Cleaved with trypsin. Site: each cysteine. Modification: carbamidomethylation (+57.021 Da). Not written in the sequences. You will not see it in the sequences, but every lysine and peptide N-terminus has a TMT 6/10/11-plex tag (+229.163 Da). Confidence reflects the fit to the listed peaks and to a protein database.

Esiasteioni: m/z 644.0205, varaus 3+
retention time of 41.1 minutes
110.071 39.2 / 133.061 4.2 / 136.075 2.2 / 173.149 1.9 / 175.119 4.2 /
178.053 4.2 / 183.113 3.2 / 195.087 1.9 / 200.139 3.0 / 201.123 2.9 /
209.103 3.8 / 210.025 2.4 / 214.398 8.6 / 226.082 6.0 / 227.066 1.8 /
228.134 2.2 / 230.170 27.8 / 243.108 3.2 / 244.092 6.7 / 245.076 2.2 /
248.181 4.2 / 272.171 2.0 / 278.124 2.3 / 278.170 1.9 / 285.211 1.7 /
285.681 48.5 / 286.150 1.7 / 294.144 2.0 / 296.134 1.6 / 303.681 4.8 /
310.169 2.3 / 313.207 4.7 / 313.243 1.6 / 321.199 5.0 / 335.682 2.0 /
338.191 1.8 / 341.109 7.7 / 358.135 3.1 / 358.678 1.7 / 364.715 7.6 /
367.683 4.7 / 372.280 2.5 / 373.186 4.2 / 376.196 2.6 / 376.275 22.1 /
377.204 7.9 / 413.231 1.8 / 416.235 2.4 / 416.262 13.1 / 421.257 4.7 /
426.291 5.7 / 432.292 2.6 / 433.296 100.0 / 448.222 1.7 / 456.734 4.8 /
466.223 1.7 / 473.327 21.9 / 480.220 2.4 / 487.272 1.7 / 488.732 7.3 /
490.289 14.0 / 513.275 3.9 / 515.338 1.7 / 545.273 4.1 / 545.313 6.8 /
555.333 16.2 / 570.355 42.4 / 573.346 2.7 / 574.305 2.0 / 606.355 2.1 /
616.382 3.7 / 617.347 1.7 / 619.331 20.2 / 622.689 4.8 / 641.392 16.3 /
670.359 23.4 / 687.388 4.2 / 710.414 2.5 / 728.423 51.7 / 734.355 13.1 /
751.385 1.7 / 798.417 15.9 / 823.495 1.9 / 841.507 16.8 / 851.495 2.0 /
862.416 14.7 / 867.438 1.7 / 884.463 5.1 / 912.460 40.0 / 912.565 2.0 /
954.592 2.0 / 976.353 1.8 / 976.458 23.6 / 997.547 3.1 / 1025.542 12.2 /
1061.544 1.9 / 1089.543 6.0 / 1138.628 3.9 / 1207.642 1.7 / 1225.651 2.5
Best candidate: M(+15.99)LEDQNLISAHGK, probability 0.99
Modified residues: oxidation on M1
Elemental formula: C77[13C]8H142N20[15N]2O26S
Theoretical neutral mass: 1929.0395 Da
Precursor mass error: +0.1 ppm
Cleavages seen: 12 of 12
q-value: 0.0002
Precursor neutral mass: 1929.040 Da
Marked peaks: 110.071 = imm. H | 183.113 = internal IS-H2O | 195.087 = internal HG | 200.139 = internal NL-CO | 201.123 = internal IS | 209.103 = internal AH | 227.066 = internal ED-H2O | 228.134 = internal NL | 230.170 = cleaved tag | 243.108 = internal QN | 244.092 = internal DQ | 245.076 = internal ED | 278.124 = internal SAH-H2O | 285.681 = y3^2+ | 296.134 = internal SAH | 321.199 = y4^2+ | 358.135 = internal DQN | 364.715 = y5^2+ | 376.275 = y1 | 377.204 = b1 | 421.257 = y6^2+ | 426.291 = b2-CH4SO | 433.296 = y2 | 490.289 = b2 | 555.333 = b3-CH4SO | 570.355 = y3 | 619.331 = b3 | 622.689 = prec-CH4SO^3+ | 641.392 = y4 | 670.359 = b4-CH4SO | 710.414 = y5-H2O | 728.423 = y5 | 734.355 = b4 | 798.417 = b5-CH4SO | 823.495 = y6-H2O | 841.507 = y6 | 862.416 = b5 | 912.460 = b6-CH4SO | 954.592 = y7 | 976.458 = b6 | 1025.542 = b7-CH4SO | 1061.544 = a7 | 1089.543 = b7 | 1138.628 = b8-CH4SO